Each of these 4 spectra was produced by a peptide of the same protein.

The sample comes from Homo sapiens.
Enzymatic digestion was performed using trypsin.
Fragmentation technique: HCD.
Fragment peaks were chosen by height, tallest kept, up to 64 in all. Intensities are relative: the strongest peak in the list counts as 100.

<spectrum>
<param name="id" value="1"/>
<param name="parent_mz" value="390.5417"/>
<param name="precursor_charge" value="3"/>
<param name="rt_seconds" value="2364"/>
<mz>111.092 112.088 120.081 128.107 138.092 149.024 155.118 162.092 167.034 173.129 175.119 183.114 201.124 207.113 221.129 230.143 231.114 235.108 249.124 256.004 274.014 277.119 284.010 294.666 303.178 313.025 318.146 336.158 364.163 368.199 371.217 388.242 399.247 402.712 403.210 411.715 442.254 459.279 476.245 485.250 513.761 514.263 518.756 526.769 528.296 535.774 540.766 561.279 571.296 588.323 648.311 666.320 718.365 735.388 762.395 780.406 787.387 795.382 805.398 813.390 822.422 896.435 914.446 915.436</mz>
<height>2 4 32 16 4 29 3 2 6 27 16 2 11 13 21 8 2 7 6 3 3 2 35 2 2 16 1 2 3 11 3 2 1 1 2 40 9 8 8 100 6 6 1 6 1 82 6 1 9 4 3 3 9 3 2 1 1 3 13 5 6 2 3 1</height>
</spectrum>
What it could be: {"VTFSFEAGRR": "99%"}
Assigned peaks: 112.088 -> immonium R-NH3 | 120.081 -> immonium F | 173.129 -> a2 | 175.119 -> y1 | 183.114 -> b2-H2O | 201.124 -> b2 | 207.113 -> int. FS-CO | 221.129 -> int. TF-CO | 230.143 -> y4(2+) | 231.114 -> int. TF-H2O | 235.108 -> int. FS | 249.124 -> int. TF | 277.119 -> int. FE | 294.666 -> y5(2+) | 318.146 -> int. TFS-H2O | 336.158 -> int. TFS | 368.199 -> y6(2+) | 371.217 -> y3-NH3 | 388.242 -> y3 | 402.712 -> y7-H2O(2+) | 411.715 -> y7(2+) | 442.254 -> y4-NH3 | 459.279 -> y4 | 476.245 -> y8-H2O(2+) | 485.250 -> y8(2+) | 526.769 -> y9-H2O(2+) | 535.774 -> y9(2+) | 571.296 -> y5-NH3 | 588.323 -> y5 | 718.365 -> y6-NH3 | 735.388 -> y6 | 805.398 -> y7-NH3 | 822.422 -> y7

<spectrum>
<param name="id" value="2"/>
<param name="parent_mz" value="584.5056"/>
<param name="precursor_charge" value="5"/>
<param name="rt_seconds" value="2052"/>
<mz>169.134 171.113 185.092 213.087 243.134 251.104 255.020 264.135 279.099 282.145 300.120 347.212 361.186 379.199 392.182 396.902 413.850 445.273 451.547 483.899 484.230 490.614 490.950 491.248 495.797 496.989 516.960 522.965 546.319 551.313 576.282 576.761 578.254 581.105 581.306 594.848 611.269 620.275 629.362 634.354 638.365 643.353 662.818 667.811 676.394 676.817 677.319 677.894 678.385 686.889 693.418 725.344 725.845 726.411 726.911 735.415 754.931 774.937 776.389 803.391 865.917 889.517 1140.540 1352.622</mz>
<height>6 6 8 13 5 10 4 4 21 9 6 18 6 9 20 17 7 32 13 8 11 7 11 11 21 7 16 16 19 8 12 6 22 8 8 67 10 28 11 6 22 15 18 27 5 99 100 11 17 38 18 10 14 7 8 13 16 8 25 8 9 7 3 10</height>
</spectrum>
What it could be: {"PDSPYSRPHDSLPPPSPTTPVPAPRPR": "99%"}
Assigned peaks: 185.092 -> a2 | 213.087 -> b2 | 251.104 -> int. YS | 264.135 -> int. PPS-H2O | 282.145 -> int. PPS | 300.120 -> b3 | 347.212 -> y6(2+) | 379.199 -> int. PPPS | 396.902 -> y11(3+) | 413.850 -> b11(3+) | 445.273 -> y8(2+) | 451.547 -> b12(3+) | 483.899 -> b13(3+) | 484.230 -> b13(3+) 13C | 490.614 -> y14(3+) | 490.950 -> y14(3+) 13C | 495.797 -> y9(2+) | 522.965 -> y15(3+) | 546.319 -> y10(2+) | 576.761 -> b10(2+) | 581.105 -> parent-NH3(5+) | 581.306 -> parent-NH3(5+) 13C | 594.848 -> y11(2+) | 611.269 -> b11-H2O(2+) | 620.275 -> b11(2+) | 629.362 -> y12-H2O(2+) | 638.365 -> y12(2+) | 667.811 -> b12-H2O(2+) | 676.394 -> y6-NH3 | 676.817 -> b12(2+) | 677.319 -> b12(2+) 13C | 686.889 -> y13(2+) | 693.418 -> y6 | 725.344 -> b13(2+) | 725.845 -> b13(2+) 13C | 726.411 -> y14-H2O(2+) | 726.911 -> y14-NH3(2+) | 735.415 -> y14(2+) | 774.937 -> y15-H2O(2+) | 865.917 -> b16(2+) | 1352.622 -> b12

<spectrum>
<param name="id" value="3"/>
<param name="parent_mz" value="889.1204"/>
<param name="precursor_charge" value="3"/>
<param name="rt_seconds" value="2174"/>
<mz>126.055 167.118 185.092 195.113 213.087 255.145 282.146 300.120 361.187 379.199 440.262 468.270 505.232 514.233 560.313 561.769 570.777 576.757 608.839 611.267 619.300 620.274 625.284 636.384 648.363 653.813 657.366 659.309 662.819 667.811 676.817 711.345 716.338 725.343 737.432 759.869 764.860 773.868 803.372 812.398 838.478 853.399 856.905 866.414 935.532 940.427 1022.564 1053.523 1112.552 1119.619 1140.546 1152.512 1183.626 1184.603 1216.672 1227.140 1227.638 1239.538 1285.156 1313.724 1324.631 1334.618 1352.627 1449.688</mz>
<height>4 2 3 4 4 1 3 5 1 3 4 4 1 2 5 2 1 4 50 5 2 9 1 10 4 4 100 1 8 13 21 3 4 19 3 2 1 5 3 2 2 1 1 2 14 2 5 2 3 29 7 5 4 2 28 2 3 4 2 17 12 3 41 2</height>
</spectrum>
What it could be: {"PDSPYSRPHDSLPPPSPTTPVPAPR": "98%"}
Assigned peaks: 167.118 -> int. PP-CO | 185.092 -> a2 | 195.113 -> int. PP | 213.087 -> b2 | 255.145 -> y2-NH3 | 282.146 -> int. PPS | 300.120 -> b3 | 379.199 -> int. PPPS | 440.262 -> y4 | 468.270 -> y9(2+) | 560.313 -> y11(2+) | 576.757 -> b10(2+) | 608.839 -> y12(2+) | 611.267 -> b11-H2O(2+) | 620.274 -> b11(2+) | 636.384 -> y6 | 648.363 -> y13-H2O(2+) | 657.366 -> y13(2+) | 667.811 -> b12-H2O(2+) | 676.817 -> b12(2+) | 716.338 -> b13-H2O(2+) | 725.343 -> b13(2+) | 737.432 -> y7 | 764.860 -> b14-H2O(2+) | 773.868 -> b14(2+) | 803.372 -> b7 | 838.478 -> y8 | 856.905 -> b16-H2O(2+) | 935.532 -> y9 | 1022.564 -> y10 | 1119.619 -> y11 | 1152.512 -> b10 | 1183.626 -> y22(2+) | 1216.672 -> y12 | 1227.140 -> y23(2+) | 1227.638 -> y23(2+) 13C | 1239.538 -> b11 | 1313.724 -> y13 | 1324.631 -> a12 | 1334.618 -> b12-H2O | 1352.627 -> b12 | 1449.688 -> b13

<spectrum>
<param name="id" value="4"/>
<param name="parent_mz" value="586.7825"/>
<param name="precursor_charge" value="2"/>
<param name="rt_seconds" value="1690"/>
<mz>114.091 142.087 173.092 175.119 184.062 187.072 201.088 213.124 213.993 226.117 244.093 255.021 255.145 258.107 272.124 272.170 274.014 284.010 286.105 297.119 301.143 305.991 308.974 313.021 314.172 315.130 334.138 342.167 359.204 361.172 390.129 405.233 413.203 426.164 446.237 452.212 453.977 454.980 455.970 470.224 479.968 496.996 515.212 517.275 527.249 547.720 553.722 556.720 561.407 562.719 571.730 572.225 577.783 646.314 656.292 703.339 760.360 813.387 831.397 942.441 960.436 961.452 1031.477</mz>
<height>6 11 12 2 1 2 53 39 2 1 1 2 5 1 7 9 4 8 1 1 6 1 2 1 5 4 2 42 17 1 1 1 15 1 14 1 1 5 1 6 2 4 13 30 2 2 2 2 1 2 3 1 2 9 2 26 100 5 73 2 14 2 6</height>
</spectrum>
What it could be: {"(+42.01)-VAEAGGEASSPR": "99%"}
Assigned peaks: 114.091 -> a1 | 142.087 -> b1 | 173.092 -> int. AE-CO | 175.119 -> y1 | 187.072 -> int. GE | 201.088 -> int. AE | 213.124 -> b2 | 244.093 -> int. GGE | 255.145 -> y2-NH3 | 258.107 -> int. EAG | 272.124 -> int. AEA | 272.170 -> y2 | 314.172 -> a3 | 315.130 -> int. EAGG | 342.167 -> b3 | 359.204 -> y3 | 413.203 -> b4 | 446.237 -> y4 | 452.212 -> b5-H2O | 470.224 -> b5 | 517.275 -> y5 | 527.249 -> b6 | 646.314 -> y6 | 656.292 -> b7 | 703.339 -> y7 | 760.360 -> y8 | 813.387 -> y9-H2O | 831.397 -> y9 | 960.436 -> y10 | 1031.477 -> y11

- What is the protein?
  Docking protein 2 (DOK2, O60496).

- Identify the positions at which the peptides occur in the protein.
  VAEAGGEASSPR (68-79), VTFSFEAGRR (207-216), PDSPYSRPHDSLPPPSPTTPVPAPR (267-291), PDSPYSRPHDSLPPPSPTTPVPAPRPR (267-293).

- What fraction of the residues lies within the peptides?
  Coverage 12% (49/412 residues).